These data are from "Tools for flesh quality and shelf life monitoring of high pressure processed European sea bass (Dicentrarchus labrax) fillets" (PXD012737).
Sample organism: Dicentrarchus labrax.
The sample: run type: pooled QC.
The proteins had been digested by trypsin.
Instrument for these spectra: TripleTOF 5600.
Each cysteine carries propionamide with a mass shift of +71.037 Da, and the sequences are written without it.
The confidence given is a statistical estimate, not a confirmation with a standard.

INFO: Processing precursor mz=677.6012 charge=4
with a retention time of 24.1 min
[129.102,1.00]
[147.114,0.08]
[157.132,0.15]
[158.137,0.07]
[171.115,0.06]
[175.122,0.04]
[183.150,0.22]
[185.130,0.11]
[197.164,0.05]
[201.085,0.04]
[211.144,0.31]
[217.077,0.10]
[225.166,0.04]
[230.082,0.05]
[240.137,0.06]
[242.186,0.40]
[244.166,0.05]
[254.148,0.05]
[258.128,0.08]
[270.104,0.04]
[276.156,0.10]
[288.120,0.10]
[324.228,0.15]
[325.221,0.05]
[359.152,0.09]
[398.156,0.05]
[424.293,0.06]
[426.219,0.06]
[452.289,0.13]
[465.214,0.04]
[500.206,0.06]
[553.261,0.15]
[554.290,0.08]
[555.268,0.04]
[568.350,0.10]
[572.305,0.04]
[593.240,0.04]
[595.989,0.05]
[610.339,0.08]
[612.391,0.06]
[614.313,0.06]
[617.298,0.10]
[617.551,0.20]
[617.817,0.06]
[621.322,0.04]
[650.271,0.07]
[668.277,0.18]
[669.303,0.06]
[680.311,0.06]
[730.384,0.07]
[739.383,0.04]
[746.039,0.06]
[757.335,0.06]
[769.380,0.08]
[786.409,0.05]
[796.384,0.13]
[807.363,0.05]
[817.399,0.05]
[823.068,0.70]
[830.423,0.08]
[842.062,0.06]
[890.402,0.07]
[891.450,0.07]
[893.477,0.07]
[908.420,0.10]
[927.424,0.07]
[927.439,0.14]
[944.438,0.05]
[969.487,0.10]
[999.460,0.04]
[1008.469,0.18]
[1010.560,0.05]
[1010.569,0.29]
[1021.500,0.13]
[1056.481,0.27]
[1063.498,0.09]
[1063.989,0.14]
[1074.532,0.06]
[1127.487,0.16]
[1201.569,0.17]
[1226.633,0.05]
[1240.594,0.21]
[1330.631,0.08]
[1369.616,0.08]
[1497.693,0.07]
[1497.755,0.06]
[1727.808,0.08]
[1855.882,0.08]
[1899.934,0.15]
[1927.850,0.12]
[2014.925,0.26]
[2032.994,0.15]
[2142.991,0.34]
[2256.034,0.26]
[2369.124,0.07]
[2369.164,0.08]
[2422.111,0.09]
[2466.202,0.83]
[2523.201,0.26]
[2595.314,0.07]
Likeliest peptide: IKPLLQSAETEKELAEMKDNYEK
Confidence in the match: 0.99
Lower-ranked matches: nothing close
Modified residues: none | Precursor error: -1.1 ppm | Matched intensity: 43% | Bond coverage: 17 of 22 | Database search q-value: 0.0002 | Precursor neutral mass: 2706.376 Da | Residues whose order the peaks leave open: I1-K2, S7-E9, T10-E11, N20-Y21
Peak labels: 147.114 = y1; 276.156 = y2; 553.261 = y4; 668.277 = y5; 796.384 = y6; 927.424 = y7; 1056.481 = y8; 1127.487 = y9; 1240.594 = y10; 1369.616 = y11; 1497.755 = y12; 1727.808 = y14; 2014.925 = y17; 2142.991 = y18; 2256.034 = y19; 2369.164 = y20; 2466.202 = y21; 242.186 = b2; 129.102 = y1-H2O; 650.271 = y5-H2O; 999.460 = y17-NH3^2; 1063.498 = y18-NH3^2; 288.120 = SAE internal; 324.228 = PLL internal; 452.289 = PLLQ internal